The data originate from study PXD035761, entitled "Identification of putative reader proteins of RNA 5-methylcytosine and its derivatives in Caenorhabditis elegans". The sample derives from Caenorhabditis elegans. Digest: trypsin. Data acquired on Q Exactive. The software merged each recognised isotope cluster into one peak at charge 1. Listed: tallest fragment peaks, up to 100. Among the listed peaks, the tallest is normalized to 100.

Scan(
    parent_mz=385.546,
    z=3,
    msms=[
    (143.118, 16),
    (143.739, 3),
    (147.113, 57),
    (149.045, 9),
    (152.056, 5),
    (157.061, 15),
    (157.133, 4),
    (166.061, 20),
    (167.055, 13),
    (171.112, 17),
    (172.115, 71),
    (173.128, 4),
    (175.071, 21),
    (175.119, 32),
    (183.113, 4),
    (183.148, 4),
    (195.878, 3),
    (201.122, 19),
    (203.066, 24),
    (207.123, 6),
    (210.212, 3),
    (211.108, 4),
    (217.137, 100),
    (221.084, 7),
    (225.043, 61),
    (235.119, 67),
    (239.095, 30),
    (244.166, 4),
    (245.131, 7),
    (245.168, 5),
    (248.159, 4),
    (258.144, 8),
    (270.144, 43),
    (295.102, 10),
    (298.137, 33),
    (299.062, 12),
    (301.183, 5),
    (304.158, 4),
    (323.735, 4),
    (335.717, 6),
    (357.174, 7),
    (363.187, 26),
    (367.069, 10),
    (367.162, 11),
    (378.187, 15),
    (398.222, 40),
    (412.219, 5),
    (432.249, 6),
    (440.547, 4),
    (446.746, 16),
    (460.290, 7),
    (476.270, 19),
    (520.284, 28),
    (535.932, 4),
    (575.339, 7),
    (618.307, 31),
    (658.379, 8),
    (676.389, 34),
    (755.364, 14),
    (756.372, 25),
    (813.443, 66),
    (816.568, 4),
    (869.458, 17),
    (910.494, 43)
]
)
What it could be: {"MLPHTVISEK": 0.99}
Chemical formula: C51H87N13O15S | Calculated monoisotopic mass: 1153.6165 Da | From protein: Clustered mitochondria protein homolog (clu-1, P34466) | Position in protein: 529-538 | Residues whose order the peaks leave open: M1-L2, S8-E9
Fragment ions:
* 217.137 = a2
* 813.443 = y7
* 147.113 = y1
* 910.494 = y8
* 398.222 = y7-H2O++
* 676.389 = y6
* 363.187 = y3
* 476.270 = y4
* 446.746 = y8-H2O++
* 258.144 = y2-H2O
* 658.379 = y6-H2O
* 245.131 = b2
* 575.339 = y5